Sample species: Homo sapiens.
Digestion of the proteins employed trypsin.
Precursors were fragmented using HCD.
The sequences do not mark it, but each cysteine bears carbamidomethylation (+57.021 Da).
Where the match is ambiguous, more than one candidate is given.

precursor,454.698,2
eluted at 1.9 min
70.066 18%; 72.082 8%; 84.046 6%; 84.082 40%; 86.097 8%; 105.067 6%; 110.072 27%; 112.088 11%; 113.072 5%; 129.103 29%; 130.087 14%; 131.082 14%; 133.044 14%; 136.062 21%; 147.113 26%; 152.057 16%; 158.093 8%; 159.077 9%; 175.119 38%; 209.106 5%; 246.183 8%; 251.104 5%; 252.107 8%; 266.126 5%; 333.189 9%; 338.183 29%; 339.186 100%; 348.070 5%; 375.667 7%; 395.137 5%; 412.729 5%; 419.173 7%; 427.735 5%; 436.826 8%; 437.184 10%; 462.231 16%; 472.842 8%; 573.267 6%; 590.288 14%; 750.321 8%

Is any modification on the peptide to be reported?
The answer is no.

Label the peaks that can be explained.
84.046 [Imm-E-H2O], 112.088 [Imm-R-NH3], 131.082 [a2], 133.044 [Imm-C(cam)], 158.093 [y1-NH3], 159.077 [b2], 175.119 [y1], 333.189 [y3], 375.667 [y6^2], 419.173 [y7^2], 462.231 [y4], 573.267 [y5-NH3], 590.288 [y5], 750.321 [y6]

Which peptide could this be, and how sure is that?
  ASCQESAR (confidence 99%)

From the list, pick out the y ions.
y1, y3, y4, y5, y6 and y7.

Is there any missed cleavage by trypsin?
None.

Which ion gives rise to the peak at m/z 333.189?
The peak at m/z 333.189 belongs to y3, i.e. the last 3 residues (SAR), charge 1+.

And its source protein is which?
NF-kappa-B essential modulator (IKBKG, Q9Y6K9), residues 345 to 352.